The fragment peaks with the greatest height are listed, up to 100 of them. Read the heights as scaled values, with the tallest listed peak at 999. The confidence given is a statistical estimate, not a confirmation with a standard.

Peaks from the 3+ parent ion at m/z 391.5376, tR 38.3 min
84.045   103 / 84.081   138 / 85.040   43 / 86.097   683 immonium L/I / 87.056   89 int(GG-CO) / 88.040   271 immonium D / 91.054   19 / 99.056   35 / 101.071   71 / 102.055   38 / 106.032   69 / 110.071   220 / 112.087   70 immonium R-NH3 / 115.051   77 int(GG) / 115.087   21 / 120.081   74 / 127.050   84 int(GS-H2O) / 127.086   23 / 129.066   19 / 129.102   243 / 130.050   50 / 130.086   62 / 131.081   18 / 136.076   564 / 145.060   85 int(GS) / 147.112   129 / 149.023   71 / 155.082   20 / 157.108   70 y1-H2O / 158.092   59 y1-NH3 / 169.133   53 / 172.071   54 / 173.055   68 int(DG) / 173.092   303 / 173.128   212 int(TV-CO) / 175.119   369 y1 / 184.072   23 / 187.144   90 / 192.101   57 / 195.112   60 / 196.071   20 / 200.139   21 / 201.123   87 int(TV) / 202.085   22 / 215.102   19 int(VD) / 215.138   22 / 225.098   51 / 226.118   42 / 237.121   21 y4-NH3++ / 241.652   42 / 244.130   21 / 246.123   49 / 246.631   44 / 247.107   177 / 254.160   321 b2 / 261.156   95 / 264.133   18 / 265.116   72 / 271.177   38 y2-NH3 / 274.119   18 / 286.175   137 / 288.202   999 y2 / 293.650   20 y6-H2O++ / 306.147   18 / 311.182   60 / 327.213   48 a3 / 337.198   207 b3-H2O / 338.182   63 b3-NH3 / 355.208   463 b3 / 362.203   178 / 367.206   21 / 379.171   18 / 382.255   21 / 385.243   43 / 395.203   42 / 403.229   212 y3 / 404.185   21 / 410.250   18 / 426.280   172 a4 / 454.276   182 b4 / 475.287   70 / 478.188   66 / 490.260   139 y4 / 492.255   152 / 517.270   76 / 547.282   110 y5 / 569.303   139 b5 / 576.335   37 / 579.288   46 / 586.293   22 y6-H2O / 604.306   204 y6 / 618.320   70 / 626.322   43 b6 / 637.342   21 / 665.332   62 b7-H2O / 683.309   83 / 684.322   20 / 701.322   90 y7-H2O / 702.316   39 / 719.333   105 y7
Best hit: RPTVDGGSDIR
Confidence in the match: 0.99
Modified residues: none
Calculated mass: 1171.5945 Da
Mass error: -3.0 ppm
Explained intensity: 56%
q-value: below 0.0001
Source protein: Titin isoform X1 (ttn.2, A0AC58GHF7)
Taxon: Danio rerio

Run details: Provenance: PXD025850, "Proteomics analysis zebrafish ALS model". Sample: Danio rerio. Conditions of this sample: material: whole larvae; time: 6 days post fertilization. enzyme=trypsin. The instrument was Q Exactive.